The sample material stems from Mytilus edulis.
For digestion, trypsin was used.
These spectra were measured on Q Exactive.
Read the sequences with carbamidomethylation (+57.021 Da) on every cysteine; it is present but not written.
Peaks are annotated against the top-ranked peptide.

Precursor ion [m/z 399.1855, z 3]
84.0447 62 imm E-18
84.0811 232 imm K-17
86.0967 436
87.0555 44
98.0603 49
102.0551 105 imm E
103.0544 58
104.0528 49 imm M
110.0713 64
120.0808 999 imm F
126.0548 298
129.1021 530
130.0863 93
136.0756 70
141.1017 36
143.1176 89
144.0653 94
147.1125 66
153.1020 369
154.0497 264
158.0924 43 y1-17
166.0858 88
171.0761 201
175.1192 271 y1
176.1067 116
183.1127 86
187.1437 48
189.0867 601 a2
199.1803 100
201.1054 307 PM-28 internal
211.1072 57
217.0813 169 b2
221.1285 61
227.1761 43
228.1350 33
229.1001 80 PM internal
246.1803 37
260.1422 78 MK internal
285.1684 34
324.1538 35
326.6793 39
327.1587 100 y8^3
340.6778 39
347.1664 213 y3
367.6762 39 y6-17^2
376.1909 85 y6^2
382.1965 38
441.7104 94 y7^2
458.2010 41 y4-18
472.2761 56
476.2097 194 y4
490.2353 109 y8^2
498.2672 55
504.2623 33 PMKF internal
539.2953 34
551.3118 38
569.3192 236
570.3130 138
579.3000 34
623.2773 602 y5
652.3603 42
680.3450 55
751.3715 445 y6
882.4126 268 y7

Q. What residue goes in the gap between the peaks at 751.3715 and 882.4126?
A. That is a gap of 131.0411, so it matches methionine (M) (residue mass 131.0405).

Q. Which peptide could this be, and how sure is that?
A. SEPMKFEGDR
Conf.: secure, 99%